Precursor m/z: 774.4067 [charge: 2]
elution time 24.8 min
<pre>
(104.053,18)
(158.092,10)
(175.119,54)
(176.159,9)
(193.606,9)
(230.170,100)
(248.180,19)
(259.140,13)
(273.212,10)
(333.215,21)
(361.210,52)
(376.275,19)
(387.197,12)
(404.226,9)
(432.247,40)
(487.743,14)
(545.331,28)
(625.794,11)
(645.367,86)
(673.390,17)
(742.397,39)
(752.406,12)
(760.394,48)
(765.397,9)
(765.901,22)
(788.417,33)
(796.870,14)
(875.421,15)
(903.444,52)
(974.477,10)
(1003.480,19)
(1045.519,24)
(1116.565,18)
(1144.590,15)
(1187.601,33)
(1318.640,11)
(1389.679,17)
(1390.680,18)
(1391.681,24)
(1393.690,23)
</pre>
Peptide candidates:
1) (tmt)-MALQDDAAVQTR, probability 99%
Modified residues: a TMT 6/10/11-plex tag on the N-terminus; Formula: C61[13C]4H111N18[15N]O22S; Precursor error: +0.8 ppm; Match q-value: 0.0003; From protein: RNA-binding protein KhpB (khpB, A0A6P1ZNG0); Peptide ends: one end was not made by the enzyme; Stretches of unproven order: Q10-T11
Marked peaks:
y1 +R: 175.119
y3 +QT: 404.226
y6 +AAV: 645.367
y7 +D: 760.394
y8 +D: 875.421
y9 +Q: 1003.480
y10 +L: 1116.565
y11 +A: 1187.601
b1 +(tmt)-M: 361.210
b2 +A: 432.247
b3 +L: 545.331
b4 +Q: 673.390
b5 +D: 788.417
b6 +D: 903.444
b7 +A: 974.477
b8 +A: 1045.519
b9 +V: 1144.590
y1-17: 158.092
y2-17: 259.140
y3-17: 387.197
a1: 333.215
p-18^2: 765.397
imm M: 104.053
cleaved tag: 230.170

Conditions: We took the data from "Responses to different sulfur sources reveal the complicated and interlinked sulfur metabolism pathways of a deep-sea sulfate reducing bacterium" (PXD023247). Sample: Oceanidesulfovibrio marinus. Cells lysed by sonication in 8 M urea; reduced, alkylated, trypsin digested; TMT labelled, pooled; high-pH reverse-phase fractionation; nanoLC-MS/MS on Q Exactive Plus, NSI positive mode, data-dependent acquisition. Sample details: run type: fraction series; strain: CS1; material: cells. The proteins underwent trypsin digestion. Run on Q Exactive Plus, fragmented with HCD.